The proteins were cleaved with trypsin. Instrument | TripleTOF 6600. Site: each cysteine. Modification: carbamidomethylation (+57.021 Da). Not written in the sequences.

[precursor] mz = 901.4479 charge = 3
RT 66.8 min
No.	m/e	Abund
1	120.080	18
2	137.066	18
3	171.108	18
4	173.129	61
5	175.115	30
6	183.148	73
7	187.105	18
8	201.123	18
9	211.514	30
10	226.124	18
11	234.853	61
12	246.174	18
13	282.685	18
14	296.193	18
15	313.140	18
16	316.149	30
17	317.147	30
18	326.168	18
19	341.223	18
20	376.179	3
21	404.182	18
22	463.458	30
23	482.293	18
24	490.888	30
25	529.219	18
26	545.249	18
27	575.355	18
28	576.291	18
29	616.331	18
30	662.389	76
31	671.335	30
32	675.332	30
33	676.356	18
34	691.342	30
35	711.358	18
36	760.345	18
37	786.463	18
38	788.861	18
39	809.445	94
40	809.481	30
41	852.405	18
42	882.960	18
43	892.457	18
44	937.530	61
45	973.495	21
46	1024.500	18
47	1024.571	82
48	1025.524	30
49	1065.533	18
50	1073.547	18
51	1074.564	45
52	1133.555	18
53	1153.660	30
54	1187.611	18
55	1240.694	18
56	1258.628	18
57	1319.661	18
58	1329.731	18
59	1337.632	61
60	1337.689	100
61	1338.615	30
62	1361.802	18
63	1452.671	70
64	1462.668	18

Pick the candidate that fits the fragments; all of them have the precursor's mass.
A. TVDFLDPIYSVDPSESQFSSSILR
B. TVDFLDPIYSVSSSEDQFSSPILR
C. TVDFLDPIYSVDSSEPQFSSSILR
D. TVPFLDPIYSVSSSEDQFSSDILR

TVDFLDPIYSVDPSESQFSSSILR, listed as A. Count the b and y ions that match: 13 for A, 7 for B, 11 for C and 4 for D.

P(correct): 0.99
Fragment annotation: y1+ +R = 175.12 | y5+ = 575.36 | y6+ +S = 662.39 | y7+ +F = 809.45 | y8+ +Q = 937.53 | y9+ +S = 1024.57 | y12+ +PSE = 1337.69 | y13+ +D = 1452.67 | b2+ +TV = 201.12 | b3+ +D = 316.15 | b5+ +FL = 576.29 | b6+ +D = 691.34 | b13+ = 1462.67 | y12-H2O+ = 1319.66 | y16-H2O++ = 892.46 | b10-H2O+ = 1133.56 | a2+ = 173.13 | internal SV = 187.11 | internal LDP = 326.17 | internal PSESQ = 529.22 | internal PIYSVD = 675.33 | imm(F) = 120.08